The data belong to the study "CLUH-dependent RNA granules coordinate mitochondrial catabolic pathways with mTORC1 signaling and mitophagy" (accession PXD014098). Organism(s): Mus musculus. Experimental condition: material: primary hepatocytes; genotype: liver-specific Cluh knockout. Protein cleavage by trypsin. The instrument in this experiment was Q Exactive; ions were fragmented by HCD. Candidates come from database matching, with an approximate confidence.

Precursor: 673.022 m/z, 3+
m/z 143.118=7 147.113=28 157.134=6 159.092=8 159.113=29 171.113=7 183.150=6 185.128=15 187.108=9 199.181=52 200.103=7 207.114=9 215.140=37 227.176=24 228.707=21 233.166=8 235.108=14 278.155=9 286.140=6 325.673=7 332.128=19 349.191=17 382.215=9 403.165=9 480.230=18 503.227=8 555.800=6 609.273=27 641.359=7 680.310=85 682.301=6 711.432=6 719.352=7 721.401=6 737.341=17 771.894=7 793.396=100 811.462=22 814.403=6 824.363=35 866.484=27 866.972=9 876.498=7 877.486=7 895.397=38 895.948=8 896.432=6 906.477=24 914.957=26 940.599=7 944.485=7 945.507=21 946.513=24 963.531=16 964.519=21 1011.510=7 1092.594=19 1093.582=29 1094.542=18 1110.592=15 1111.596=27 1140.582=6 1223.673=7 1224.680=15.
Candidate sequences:
- LLVEHQ[+0.9840]GVSFLLAEMAMK [probable]
- LLVEHQGVSFLLAEMAMK selected as M+1 [outside chance]
Modified residues: deamidation on Q6; Formula: C91H149N21O26S2; Calculated monoisotopic mass: 2016.0424 Da; Bonds covered: 12 of 17; Observed mass: 2016.044 Da; Residues the ladder does not order: V3-Q6, G7-V8
Marked peaks for the first candidate:
793.396: y7
680.310: y6
199.181: a2
159.113: int. VS-CO
1093.582: b10-H2O
147.113: y1
1111.596: b10
609.273: y5
946.513: b9-H2O
906.477: y8
227.176: b2
964.519: b9
332.128: int. AEM
480.230: y4
1094.542: b10-NH3
349.191: y3
1224.680: b11
185.128: int. LA
235.108: int. SF
278.155: y2
187.108: int. VS
403.165: int. AEMA
207.114: int. SF-CO
895.948: y16^2
877.486: b8
286.140: int. Q[+0.9840]GV
1140.582: y10
157.134: int. LA-CO
721.401: b6